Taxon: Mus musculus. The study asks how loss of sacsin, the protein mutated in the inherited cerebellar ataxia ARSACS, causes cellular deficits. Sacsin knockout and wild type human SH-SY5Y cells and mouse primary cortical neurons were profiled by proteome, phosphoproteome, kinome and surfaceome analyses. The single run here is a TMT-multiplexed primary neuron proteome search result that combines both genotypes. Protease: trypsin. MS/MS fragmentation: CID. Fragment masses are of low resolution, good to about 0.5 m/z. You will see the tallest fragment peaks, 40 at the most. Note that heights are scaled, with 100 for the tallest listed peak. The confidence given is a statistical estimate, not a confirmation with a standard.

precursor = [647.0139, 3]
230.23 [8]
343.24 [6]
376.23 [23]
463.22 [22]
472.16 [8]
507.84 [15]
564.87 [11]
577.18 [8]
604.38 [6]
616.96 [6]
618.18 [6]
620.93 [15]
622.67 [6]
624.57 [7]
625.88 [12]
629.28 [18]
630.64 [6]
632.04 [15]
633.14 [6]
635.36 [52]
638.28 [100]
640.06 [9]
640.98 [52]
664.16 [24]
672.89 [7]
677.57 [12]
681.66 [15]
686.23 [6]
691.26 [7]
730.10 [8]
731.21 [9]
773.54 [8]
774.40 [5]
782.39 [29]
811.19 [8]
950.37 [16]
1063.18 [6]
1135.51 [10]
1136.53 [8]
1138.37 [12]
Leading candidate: [+229.1629]-TANGLAADANFSNSK[+229.1629] (high, 90%)
PTMs: a TMT 6/10/11-plex tag on the N-terminus and a TMT 6/10/11-plex tag on K15 | Elemental formula: C77[13C]8H137N21[15N]2O28 | Calculated monoisotopic mass: 1938.0212 Da | Precursor mass error: -0.7 ppm | Intensity explained: 57% | Observed mass: 1938.020 Da
Fragment ions:
230.23 [8] <unassigned>
343.24 [6] <unassigned>
376.23 [23] <y1>
463.22 [22] <y2>
472.16 [8] <b8++>
507.84 [15] <b9++>
564.87 [11] <b10++>
577.18 [8] <y3>
604.38 [6] <unassigned>
616.96 [6] <unassigned>
618.18 [6] <unassigned>
620.93 [15] <unassigned>
622.67 [6] <unassigned>
624.57 [7] <unassigned>
625.88 [12] <unassigned>
629.28 [18] <b11-H2O++>
630.64 [6] <unassigned>
632.04 [15] <unassigned>
633.14 [6] <unassigned>
635.36 [52] <unassigned>
638.28 [100] <b11++>
640.06 [9] <unassigned>
640.98 [52] <parent-H2O+++>
664.16 [24] <y4>
672.89 [7] <b12-H2O++>
677.57 [12] <unassigned>
681.66 [15] <b12++>
686.23 [6] <b5>
691.26 [7] <unassigned>
730.10 [8] <unassigned>
731.21 [9] <unassigned>
773.54 [8] <b14-H2O++>
774.40 [5] <unassigned>
782.39 [29] <b14++>
811.19 [8] <unassigned>
950.37 [16] <unassigned>
1063.18 [6] <unassigned>
1135.51 [10] <unassigned>
1136.53 [8] <unassigned>
1138.37 [12] <unassigned>